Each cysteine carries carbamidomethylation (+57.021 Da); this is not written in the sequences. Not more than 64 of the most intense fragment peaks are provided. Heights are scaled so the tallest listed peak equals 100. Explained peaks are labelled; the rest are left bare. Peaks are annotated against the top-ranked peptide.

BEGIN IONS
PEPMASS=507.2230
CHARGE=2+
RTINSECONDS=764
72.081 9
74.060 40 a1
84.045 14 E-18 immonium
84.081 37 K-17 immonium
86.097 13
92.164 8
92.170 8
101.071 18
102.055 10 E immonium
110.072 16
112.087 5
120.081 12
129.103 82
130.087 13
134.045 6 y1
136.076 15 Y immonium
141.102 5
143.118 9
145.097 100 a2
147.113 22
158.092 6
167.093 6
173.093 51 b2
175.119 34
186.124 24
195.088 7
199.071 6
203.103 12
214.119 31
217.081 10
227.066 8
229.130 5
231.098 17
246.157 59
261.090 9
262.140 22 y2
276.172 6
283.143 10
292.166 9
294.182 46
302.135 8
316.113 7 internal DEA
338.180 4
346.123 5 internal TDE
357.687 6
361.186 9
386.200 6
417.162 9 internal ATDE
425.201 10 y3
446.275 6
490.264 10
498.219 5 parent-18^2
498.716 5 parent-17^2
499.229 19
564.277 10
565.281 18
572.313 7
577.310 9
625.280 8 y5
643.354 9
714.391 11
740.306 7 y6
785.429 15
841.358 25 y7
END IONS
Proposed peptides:
1. TATDEAYKD (0.99)
Molecular formula: C42H64N10O19
Intensity explained: 36%
From protein: Spectrin alpha chain, non-erythrocytic 1 (Sptan1, P16546)
Location: 595-603
Taxon: Mus musculus
Specificity: one end was not made by the enzyme
Order not fixed by the main ion series: T1-A2, E5-A6

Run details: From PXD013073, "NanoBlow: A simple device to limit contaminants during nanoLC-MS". The sample was obtained from Mus musculus. Recorded for this sample: material: brain tryptic digest; dose: 100 ng peptide injected. Enzyme: trypsin. Recorded with HCD fragmentation (instrument: Q Exactive).